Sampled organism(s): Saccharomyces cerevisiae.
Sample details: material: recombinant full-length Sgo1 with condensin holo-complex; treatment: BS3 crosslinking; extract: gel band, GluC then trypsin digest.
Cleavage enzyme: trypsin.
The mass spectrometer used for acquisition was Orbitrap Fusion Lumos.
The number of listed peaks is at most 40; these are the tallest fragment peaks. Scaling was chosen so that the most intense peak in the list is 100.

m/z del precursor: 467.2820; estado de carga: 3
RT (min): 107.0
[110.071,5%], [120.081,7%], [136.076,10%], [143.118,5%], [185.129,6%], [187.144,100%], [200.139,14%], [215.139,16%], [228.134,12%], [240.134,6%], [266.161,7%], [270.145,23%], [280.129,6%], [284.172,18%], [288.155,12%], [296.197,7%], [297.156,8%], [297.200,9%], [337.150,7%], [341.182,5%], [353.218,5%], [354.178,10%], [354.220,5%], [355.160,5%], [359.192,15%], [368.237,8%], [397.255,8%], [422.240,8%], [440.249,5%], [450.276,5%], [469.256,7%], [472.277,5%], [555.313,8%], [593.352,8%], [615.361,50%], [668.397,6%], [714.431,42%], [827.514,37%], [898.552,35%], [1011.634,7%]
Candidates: {"TLSSLALVFALHK": "99%"}
Modifications: none
Formula: C66H110N16O17
Backbone bonds with an ion: 8 of 12
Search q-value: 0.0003
Taxon: Saccharomyces cerevisiae
Neutral mass: 1398.824 Da
Assigned peaks:
ion	m/z
a2	187.14
y5	615.36
y6	714.43
y7	827.51
y8	898.55
LSS-H2O internal	270.15
y2	284.17
b2	215.14
SSLA internal	359.19
LSS internal	288.16
y3	397.26
b6-H2O	555.31
y11²⁺	593.35
y2-H2O	266.16
imm(F)	120.08
y9	1011.63
FALH internal	469.26
LA internal	185.13
b7-H2O	668.40
imm(H)	110.07